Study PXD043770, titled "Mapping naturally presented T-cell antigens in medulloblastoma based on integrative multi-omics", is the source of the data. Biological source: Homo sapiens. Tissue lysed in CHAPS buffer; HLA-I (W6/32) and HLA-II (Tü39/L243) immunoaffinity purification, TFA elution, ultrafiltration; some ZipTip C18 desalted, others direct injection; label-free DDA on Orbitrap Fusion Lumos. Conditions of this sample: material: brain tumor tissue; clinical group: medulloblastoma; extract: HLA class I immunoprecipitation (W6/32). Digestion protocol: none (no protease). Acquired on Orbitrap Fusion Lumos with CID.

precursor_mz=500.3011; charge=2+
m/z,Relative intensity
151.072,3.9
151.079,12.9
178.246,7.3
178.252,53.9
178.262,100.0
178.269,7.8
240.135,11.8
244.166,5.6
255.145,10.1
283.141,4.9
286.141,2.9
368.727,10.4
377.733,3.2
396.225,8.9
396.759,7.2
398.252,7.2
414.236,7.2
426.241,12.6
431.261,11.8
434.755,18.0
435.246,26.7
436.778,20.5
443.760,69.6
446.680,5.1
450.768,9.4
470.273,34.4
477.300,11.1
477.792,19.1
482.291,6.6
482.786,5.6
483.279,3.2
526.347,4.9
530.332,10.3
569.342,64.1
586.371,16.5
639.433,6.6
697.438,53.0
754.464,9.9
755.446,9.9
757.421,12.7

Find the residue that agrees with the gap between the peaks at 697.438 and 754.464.
A difference of 57.026 is observed; it matches glycine (G), residue mass 57.021.

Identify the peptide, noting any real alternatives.
RLAEVKGNL (prob. 99%)

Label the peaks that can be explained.
286.141 [y3-NH3], 368.727 [b7-H2O^2+], 377.733 [b7^2+], 414.236 [y4-NH3], 426.241 [b8-NH3^2+], 431.261 [y4], 434.755 [b8^2+], 470.273 [b4], 530.332 [y5], 569.342 [b5], 697.438 [b6], 754.464 [b7]

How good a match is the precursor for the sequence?
The theoretical m/z is 500.3009, which gives an error of +0.4 ppm.

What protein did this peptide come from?
Tetratricopeptide repeat protein 7A (TTC7A, Q9ULT0), residues 753 to 761.

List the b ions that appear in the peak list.
b4, b5, b6, b7 and b8.

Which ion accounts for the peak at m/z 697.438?
Ion: b6. m/z: 697.438. Corresponds to the first 6 residues (RLAEVK), charge 1+.